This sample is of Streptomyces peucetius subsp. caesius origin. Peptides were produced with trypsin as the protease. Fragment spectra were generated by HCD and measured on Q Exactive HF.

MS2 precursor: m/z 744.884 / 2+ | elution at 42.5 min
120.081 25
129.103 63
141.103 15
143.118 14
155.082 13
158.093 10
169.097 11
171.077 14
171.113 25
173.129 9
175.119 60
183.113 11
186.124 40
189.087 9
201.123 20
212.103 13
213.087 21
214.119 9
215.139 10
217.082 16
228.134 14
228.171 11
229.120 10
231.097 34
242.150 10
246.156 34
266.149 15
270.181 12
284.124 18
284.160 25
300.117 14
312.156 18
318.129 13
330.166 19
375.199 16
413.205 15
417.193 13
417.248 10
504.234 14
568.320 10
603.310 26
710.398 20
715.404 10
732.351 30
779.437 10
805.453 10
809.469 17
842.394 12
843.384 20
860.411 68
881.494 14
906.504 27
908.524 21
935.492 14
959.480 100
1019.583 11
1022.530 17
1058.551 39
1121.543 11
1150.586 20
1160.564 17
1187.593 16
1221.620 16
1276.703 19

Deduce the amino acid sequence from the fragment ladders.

Precursor record: m/z 744.884 | charge 2+ | neutral mass 1487.753 Da.

The y-ion series, read from the C-terminus, with a start of 19.018 (water plus a proton):
y1 175.119: +156.101 = R
y2 246.156: +71.037 = A
y3 375.199: +129.043 = E
y5 603.310: +228.111 = a mass that would fit D + L/I, or E + V, or M + P
y6 732.351: +129.041 = E
y7 860.411: +128.060 = Q
y8 959.480: +99.069 = V
y9 1058.551: +99.071 = V
y10 1187.593: +129.042 = E
From the last y ion to the intact peptide (MH+): 301.17 = an open gap

Reading, N- to C-terminus: (301.17 Da)EVVQE(228.111 Da)EAR (unresolved stretches are given as masses).

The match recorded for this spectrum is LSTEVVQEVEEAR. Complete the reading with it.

LST weighs 301.164, for the gap of 301.17.
VE weighs 228.111, for the gap of 228.111.
Peptide mass: 1487.747 Da (calculated).

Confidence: 99%
Fragment assignments:
mz,ion
158.093,y_1-NH3
171.077,int(ST-H2O)
173.129,a_2
175.119,y_1
183.113,b_2-H2O
189.087,int(ST)
201.123,b_2
213.087,int(TE-H2O)
228.134,int(VQ)
229.120,int(EV)
231.097,int(TE)
246.156,y_2
284.160,b_3-H2O
300.117,int(STE-H2O)
312.156,int(TEV-H2O)
318.129,int(STE)
330.166,int(TEV)
375.199,y_3
413.205,b_4-H2O
603.310,y_5
732.351,y_6
842.394,y_7-H2O
843.384,y_7-NH3
860.411,y_7
959.480,y_8
1058.551,y_9
1187.593,y_10